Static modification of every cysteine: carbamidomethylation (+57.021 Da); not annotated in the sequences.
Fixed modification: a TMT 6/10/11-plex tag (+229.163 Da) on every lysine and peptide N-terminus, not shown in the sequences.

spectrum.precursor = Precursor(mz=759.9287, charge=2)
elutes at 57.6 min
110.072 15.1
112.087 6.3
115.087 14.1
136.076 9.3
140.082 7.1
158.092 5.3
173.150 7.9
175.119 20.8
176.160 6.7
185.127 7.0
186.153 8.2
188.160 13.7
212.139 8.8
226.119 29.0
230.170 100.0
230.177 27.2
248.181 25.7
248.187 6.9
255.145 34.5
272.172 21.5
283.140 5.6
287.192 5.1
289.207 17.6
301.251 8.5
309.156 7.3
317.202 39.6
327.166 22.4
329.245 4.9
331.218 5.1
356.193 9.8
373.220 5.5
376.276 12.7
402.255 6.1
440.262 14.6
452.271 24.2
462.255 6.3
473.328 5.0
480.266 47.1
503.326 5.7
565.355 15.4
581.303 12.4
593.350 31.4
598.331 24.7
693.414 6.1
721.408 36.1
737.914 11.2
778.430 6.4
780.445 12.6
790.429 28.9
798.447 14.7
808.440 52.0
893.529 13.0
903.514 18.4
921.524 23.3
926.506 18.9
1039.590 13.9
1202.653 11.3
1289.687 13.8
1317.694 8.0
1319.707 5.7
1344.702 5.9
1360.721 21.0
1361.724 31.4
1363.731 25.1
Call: SYIQSLPQTPR, 99%
PTMs: only the fixed ones
Chemical formula: C65[13C]4H112N17[15N]O20
Calculated mass: 1517.8405 Da
Precursor error: +1.6 ppm
Organism: Homo sapiens
Precursor neutral mass: 1517.843 Da
Residues the ladder does not order: P7-Q8
Peaks accounted for: y1 +R at 175.12, y2 +P at 272.17, y3 +T at 373.22, y5 +PQ at 598.33, y7 +SL at 798.45, y8 +Q at 926.51, y9 +I at 1039.59, y10 +Y at 1202.65, b1 +S at 317.20, b2 +Y at 480.27, b3 +I at 593.35, b4 +Q at 721.41, b5 +S at 808.44, b6 +L at 921.52, y1-NH3 at 158.09, y2-NH3 at 255.15, y3-NH3 at 356.19, y5-NH3 at 581.30, b2-H2O at 462.26, b5-H2O at 790.43, b6-H2O at 903.51, a1 at 289.21, a2 at 452.27, a3 at 565.36, a4 at 693.41, a5 at 780.45, a6 at 893.53, int. PQ at 226.12, int. PQT-H2O at 309.16, int. PQT at 327.17, imm. R-NH3 at 112.09, imm. Y at 136.08, whole tag at 230.17

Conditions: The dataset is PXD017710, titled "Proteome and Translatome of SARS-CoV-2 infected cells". Sample organism: Homo sapiens. The sample: run type: fraction series; material: cells; fraction: 5. enzyme=trypsin. Acquisition: HCD on Q Exactive HF.